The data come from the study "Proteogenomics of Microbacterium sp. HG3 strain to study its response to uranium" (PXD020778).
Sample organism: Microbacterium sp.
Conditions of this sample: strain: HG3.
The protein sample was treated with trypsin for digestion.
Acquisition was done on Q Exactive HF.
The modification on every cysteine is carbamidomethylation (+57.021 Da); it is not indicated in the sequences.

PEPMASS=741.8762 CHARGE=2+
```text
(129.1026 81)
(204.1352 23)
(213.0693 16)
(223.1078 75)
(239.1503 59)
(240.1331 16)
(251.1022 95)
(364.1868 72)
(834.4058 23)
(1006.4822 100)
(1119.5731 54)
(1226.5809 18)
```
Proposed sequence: SYIITASDEEKAR [90%]
Error: +1.1 ppm | Matched intensity: 66%
Annotation: [(834.4058, "y7+"), (1006.4822, "y9+"), (1119.5731, "y10+"), (251.1022, "b2+"), (364.1868, "b3+"), (223.1078, "a2+")]